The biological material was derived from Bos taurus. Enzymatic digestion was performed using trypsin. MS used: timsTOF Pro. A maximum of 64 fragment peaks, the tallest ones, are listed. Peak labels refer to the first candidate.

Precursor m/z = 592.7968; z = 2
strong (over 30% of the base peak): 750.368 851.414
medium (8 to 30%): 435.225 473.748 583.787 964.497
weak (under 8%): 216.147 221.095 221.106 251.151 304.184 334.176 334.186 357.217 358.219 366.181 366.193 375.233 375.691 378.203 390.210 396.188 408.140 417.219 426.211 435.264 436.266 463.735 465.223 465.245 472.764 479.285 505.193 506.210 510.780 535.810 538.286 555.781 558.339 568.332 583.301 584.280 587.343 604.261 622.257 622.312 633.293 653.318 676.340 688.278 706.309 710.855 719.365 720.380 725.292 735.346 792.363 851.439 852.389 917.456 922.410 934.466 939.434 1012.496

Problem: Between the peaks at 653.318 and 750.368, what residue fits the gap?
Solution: A difference of 97.050 is observed; it matches proline (P), residue mass 97.053.

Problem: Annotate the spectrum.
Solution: 538.286 is y4, 653.318 is y5 +N[+0.9840], 750.368 is y6 +P, 375.691 is y6++, 851.414 is y7 +T, 426.211 is y7++, 964.497 is y8 +L, 221.095 is b2 +GY, 334.176 is b3 +L, 435.225 is b4 +T, 357.217 is y3-H2O, 473.748 is y8-H2O++, 555.781 is y9-NH3++, 417.219 is b4-H2O, 792.363 is b7-H2O, 583.787 is parent-H2O++, 584.280 is parent-NH3++, 378.203 is int YLT, 408.140 is int N[+0.9840]YE, 505.193 is int PN[+0.9840]YE, 604.261 is int PN[+0.9840]YEV

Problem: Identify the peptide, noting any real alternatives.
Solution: {"GYLTPN[+0.9840]YEVK": 0.99}

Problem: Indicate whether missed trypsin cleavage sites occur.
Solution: None present.

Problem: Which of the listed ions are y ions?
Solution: y4, y5, y6, y7 and y8.

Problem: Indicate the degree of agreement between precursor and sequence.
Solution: The expected m/z is 592.7953, making the error +2.5 ppm.